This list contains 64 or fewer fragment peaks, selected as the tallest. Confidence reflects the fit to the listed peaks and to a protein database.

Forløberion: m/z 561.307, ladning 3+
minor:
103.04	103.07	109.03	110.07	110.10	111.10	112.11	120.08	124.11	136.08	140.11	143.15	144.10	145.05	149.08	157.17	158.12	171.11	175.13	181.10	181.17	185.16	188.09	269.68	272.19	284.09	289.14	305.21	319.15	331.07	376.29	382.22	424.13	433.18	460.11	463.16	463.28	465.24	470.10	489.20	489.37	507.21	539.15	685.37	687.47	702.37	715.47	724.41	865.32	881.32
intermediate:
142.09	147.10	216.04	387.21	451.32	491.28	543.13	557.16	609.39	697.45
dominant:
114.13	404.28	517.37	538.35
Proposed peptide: [+304.2071]-VLPTY[+79.9663]DASK[+304.2071]
Probability: 95%
Formula: C61[13C]14H123N12[15N]4O24P
From protein: Filamin-B (FLNB, O75369)
Location: 1511-1519
Order not fixed by the main ion series: P3-T4
Ions assigned:
* 517.37 = b2
* 404.28 = b1
* 538.35 = y2
* 451.32 = y1
* 216.04 = immonium Y(ph)
* 557.16 = int PTY[+79.9663]D
* 609.39 = y3
* 697.45 = b4-H2O
* 724.41 = y4
* 305.21 = whole tag
* 489.37 = a2
* 376.29 = a1
* 715.47 = b4
* 136.08 = immonium Y
* 460.11 = int TY[+79.9663]D
* 269.68 = y2^2
* 687.47 = a4

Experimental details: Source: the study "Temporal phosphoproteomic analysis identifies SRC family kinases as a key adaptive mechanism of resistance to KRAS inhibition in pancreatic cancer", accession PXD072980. Sample from Homo sapiens. Recorded for this sample: strain: SW1990; material: pancreatic cancer cells. Proteolysis: trypsin. Mass spectrometer: Orbitrap Exploris 480. Fragmentation method: HCD.